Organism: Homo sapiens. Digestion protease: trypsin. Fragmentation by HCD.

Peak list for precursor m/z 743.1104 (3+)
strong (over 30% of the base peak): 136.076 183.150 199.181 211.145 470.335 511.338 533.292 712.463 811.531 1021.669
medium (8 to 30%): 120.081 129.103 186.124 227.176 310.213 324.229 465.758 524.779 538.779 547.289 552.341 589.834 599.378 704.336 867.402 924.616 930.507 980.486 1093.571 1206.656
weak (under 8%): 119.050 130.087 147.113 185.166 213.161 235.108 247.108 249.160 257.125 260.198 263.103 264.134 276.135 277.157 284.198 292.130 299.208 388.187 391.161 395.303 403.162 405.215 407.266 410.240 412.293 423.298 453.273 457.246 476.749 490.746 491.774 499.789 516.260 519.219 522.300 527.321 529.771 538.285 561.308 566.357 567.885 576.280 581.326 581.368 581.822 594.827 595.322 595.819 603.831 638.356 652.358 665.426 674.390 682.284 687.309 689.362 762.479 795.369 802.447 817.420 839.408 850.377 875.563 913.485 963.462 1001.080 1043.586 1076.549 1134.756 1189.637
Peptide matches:
#1 ILGKDFQQYLPLVIEPLIK - 0.99
Mods: none
Molecular formula: C108H175N23O27
Theoretical neutral mass: 2226.3028 Da
Precursor error: +3.0 ppm
Bonds covered: 16 of 18
Source protein: Ran-binding protein 6 (RANBP6, O60518)
Protein positions: 622-640
Taxon: Homo sapiens
Interpreted peaks: 120.081 is immonium F, 129.103 is y1-18, 130.087 is y1-17, 136.076 is immonium Y, 147.113 is y1, 183.150 is LP-28 internal, 185.166 is LV-28 internal, 186.124 is GK internal, 199.181 is a2, 211.145 is LP internal, 213.161 is LV internal, 227.176 is b2, 235.108 is DF-28 internal, 249.160 is YL-28 internal, 257.125 is QQ internal, 260.198 is y2, 263.103 is DF internal, 264.134 is QY-28 internal, 276.135 is FQ internal, 277.157 is YL internal, 284.198 is b3, 292.130 is QY internal, 299.208 is LGK internal, 310.213 is PLV internal, 324.229 is LPL internal, 391.161 is DFQ internal, 405.215 is QYL internal, 412.293 is b4, 423.298 is LPLV internal, 453.273 is IEPL internal, 457.246 is b8-17^2, 465.758 is b8^2, 470.335 is y4, 511.338 is y9^2, 519.219 is DFQQ internal, 527.321 is b5, 538.285 is b9-18^2, 538.779 is b9-17^2, 547.289 is b9^2, 552.341 is PLVIE internal, 567.885 is y10^2, 581.368 is y5-18, 594.827 is b10-18^2, 595.322 is b10-17^2, 595.819 is b10-17^2 iso1, 599.378 is y5, 603.831 is b10^2, 652.358 is b11^2, 674.390 is b6, 712.463 is y6, 802.447 is b7, 811.531 is y7, 913.485 is b8-17, 924.616 is y8, 930.507 is b8, 1001.080 is y17^2, 1021.669 is y9, 1076.549 is b9-17, 1093.571 is b9, 1134.756 is y10, 1189.637 is b10-17, 1206.656 is b10